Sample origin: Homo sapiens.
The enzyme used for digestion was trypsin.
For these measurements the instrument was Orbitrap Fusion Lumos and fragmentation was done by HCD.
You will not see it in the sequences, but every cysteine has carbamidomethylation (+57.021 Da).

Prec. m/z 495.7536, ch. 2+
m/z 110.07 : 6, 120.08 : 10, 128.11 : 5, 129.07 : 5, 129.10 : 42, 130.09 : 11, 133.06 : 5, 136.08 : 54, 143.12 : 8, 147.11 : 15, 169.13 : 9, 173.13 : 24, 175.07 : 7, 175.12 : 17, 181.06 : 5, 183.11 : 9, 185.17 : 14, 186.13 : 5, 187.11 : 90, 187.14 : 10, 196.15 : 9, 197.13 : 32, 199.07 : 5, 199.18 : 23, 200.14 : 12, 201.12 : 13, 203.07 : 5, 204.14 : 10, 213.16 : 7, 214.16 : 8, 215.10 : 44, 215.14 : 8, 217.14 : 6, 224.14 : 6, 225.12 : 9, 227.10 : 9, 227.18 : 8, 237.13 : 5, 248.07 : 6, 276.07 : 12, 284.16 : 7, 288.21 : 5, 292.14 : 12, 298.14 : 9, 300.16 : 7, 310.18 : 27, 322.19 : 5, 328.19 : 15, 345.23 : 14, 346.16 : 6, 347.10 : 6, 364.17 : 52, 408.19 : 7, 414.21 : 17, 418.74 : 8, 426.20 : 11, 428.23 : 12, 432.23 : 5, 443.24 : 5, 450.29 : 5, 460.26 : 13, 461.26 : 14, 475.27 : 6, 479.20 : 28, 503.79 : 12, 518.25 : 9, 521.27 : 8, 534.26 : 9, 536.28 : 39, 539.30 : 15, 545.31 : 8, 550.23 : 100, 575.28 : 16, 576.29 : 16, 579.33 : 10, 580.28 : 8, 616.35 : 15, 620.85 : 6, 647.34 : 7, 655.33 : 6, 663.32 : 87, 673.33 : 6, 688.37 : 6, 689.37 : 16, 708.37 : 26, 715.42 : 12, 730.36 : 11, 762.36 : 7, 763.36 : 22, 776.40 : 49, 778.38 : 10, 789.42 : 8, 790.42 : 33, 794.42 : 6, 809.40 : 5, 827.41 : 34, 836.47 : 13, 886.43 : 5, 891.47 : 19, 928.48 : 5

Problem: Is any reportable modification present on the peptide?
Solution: No, there is none to report.

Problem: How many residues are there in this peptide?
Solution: 9 residues.

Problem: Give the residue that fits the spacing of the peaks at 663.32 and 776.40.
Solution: A residue mass of 113.08, that of leucine or isoleucine (L/I), matches the observed gap of 113.08.

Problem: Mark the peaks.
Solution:
147.11: y1 +K
204.14: y2 +G
364.17: y3 +C
479.20: y4 +D
550.23: y5 +A
663.32: y6 +I
776.40: y7 +I
215.10: b2 +DV
328.19: b3 +I
129.10: y1-H2O
130.09: y1-NH3
186.13: y2-H2O
346.16: y3-H2O
310.18: b3-H2O
187.11: a2
300.16: int(IAD)
347.10: int(ADC)

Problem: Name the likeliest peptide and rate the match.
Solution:
1. DVIIADCGK [99%]

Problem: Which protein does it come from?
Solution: Peptidyl-prolyl cis-trans isomerase B (PPIB, P23284), residues 196 to 204.

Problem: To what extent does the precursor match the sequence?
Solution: Calculated m/z: 495.7499; error: +7.5 ppm.

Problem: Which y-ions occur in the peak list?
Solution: y1, y2, y3, y4, y5, y6 and y7.

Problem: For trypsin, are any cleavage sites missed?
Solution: Count: 0.